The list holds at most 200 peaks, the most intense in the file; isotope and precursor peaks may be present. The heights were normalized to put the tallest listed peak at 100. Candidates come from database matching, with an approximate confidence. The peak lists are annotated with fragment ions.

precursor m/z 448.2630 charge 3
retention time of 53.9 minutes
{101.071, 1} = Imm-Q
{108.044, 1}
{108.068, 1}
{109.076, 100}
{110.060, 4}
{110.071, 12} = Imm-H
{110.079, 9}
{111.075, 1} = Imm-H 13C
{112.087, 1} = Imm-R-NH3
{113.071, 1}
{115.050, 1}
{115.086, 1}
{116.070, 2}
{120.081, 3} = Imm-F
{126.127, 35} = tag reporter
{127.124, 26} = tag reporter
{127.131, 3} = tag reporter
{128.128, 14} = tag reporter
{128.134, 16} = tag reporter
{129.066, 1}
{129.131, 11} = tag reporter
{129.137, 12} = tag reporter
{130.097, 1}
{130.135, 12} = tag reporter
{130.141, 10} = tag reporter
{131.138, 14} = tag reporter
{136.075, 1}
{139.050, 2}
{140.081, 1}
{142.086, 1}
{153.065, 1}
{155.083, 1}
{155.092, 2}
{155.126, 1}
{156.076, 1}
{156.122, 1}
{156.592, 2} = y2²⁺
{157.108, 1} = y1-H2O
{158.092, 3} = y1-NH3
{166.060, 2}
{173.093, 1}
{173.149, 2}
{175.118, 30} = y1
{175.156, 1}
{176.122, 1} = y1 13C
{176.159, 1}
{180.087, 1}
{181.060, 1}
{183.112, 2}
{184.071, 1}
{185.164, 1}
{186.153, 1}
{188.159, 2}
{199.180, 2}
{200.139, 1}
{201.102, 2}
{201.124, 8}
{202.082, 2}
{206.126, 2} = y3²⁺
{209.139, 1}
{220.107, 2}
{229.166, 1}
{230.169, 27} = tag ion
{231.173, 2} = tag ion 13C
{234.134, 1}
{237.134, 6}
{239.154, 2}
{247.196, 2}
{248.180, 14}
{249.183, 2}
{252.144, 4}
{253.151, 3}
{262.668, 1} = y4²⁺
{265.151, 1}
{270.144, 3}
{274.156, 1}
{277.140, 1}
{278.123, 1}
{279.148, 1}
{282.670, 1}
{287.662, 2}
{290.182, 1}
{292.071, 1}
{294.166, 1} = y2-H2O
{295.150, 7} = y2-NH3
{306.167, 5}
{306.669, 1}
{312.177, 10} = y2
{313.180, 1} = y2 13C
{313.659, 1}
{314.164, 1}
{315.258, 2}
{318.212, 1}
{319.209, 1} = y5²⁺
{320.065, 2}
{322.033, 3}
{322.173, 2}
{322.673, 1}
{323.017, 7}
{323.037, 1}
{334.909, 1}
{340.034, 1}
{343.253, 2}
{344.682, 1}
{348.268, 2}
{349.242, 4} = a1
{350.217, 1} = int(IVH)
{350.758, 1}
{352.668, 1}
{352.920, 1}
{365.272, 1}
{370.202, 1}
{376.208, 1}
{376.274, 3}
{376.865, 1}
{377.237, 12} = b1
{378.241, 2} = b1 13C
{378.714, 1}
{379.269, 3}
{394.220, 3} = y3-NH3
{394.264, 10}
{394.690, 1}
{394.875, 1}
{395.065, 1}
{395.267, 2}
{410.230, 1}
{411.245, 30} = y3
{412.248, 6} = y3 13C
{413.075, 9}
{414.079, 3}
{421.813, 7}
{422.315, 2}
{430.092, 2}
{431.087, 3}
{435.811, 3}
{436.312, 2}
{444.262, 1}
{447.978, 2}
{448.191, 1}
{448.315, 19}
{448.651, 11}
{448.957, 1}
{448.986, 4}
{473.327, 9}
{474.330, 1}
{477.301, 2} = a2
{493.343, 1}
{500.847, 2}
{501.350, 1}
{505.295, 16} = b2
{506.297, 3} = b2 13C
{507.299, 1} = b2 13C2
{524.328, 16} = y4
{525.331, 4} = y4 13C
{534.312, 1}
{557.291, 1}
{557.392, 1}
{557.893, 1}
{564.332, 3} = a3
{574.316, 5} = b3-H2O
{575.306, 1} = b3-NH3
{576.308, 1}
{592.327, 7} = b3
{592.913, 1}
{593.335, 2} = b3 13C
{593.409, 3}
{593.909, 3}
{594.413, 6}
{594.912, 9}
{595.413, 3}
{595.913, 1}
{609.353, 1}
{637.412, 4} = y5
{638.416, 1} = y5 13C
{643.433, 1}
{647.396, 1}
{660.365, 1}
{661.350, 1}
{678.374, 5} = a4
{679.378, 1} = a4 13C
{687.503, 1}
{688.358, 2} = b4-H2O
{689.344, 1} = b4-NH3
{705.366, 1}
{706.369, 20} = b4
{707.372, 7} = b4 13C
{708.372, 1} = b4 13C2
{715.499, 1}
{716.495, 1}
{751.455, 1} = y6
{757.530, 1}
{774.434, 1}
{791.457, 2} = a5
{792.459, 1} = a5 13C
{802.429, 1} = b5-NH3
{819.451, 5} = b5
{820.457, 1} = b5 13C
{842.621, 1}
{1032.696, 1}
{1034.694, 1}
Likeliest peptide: (+229.16)-FQSNLIVHR
How sure: confident, 99%
Competing matches: none found
PTMs: a TMT 6/10/11-plex tag on the N-terminus
Chemical formula: C58[13C]4H100N17[15N]O15
Monoisotopic mass: 1341.7720 Da
Precursor mass error: -3.6 ppm
Matched intensity: 52%
Bonds covered: 8 of 8
Species: Mus musculus
Measured neutral mass: 1341.767 Da
Order not shown by the fragments: none

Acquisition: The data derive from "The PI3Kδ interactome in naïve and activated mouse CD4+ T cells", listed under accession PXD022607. Organism of origin: Mus musculus. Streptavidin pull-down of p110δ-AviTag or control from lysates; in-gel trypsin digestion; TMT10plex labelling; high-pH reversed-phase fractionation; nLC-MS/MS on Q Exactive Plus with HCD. Conditions of this sample: material: CD4+ T cell blasts; extract: streptavidin affinity purification; mixed: p110δ-AviTag vs control pull-down, unstimulated vs TCR-stimulated. Cleaved with trypsin. The spectra come from Q Exactive Plus, and fragmentation was by HCD.